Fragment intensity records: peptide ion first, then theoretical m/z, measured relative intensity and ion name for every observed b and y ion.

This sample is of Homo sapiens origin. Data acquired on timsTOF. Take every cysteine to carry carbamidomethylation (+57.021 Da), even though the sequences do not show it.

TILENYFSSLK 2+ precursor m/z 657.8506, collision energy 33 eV
(260.197 100)[y2]  (987.478 92)[y8]
(744.393 85)[y6]  (347.229 80)[y3]
(581.329 72)[y5]  (1100.562 63)[y9]
(858.436 49)[y7]  (968.472 27)[b8]

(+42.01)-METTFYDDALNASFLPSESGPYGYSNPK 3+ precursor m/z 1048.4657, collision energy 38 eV
(691.815 100)[y13 2+]  (982.463 41)[y9]
(505.196 41)[b4]  (1246.566 37)[y23 2+]
(748.357 36)[y14 2+]  (404.149 34)[b3]
(1014.489 33)[y19 2+]  (1382.622 32)[y13]
(303.101 28)[b2]  (652.265 26)[b5]
(1320.100 22)[y24 2+]  (491.735 22)[y9 2+]
(815.328 21)[b6]  (445.241 20)[y4]
(535.251 18)[y10 2+]  (1050.008 18)[y20 2+]
(463.224 17)[y8 2+]  (925.441 17)[y8]
(957.947 16)[y18 2+]  (608.304 16)[y5]
(244.166 16)[y2]  (643.288 15)[y12 2+]
(1069.495 14)[y10]  (665.325 14)[y6]
(1116.419 14)[b9]  (821.891 12)[y15 2+]
(1501.615 12)[b13]  (865.407 12)[y16 2+]
(1485.669 11)[y27 2+]  (1648.684 11)[b14]
(358.208 11)[y3]  (930.355 11)[b7]
(1045.382 10)[b8]  (1165.035 10)[y22 2+]
(1107.521 10)[y21 2+]  (1198.537 9)[y11]
(1421.148 9)[y26 2+]  (1343.546 9)[b11]
(1370.624 9)[y25 2+]  (1495.706 9)[y14]
(1285.570 8)[y12]  (1229.503 8)[b10]
(599.772 7)[y11 2+]  (1642.775 7)[y15]
(1414.583 6)[b12]

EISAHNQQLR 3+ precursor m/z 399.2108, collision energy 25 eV
(658.363 100)[y5]  (398.215 57)[y6 2+]
(477.249 54)[y8 2+]  (288.203 29)[y2]
(544.320 25)[y4]  (390.685 20)[b7 2+]
(652.305 17)[b6]  (953.491 16)[y8]
(416.262 15)[y3]  (866.459 14)[y7]
(795.422 11)[y6]

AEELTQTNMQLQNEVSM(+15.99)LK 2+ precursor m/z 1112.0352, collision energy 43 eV
(494.264 100)[y4]  (836.418 74)[y7]
(1077.561 67)[y9]  (443.214 61)[b4]
(1146.510 56)[b10]  (407.232 54)[y3]
(1205.620 54)[y10]  (672.320 50)[b6]
(964.477 42)[y8]  (544.261 33)[b5]
(1018.451 33)[b9]

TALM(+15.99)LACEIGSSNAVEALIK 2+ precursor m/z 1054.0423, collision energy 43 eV
(777.363 100)[b7]  (1019.490 97)[b9]
(444.318 91)[y4]  (857.509 78)[y8]
(672.429 71)[y6]  (743.466 69)[y7]
(260.197 65)[y2]  (1330.721 63)[y13]
(546.296 60)[b5]  (1490.752 60)[y14]
(433.212 59)[b4]  (573.361 57)[y5]
(1163.543 57)[b11]  (906.406 55)[b8]
(1031.573 53)[y10]  (944.541 52)[y9]
(1088.595 50)[y11]  (1201.679 50)[y12]
(1364.618 44)[b13]  (1561.789 40)[y15]
(617.333 36)[b6]  (1076.511 27)[b10]
(1534.724 11)[b15]

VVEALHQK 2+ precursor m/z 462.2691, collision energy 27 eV
(824.462 100)[y7]  (525.314 53)[y4]
(412.230 47)[y3]  (596.352 43)[y5]
(725.394 23)[y6]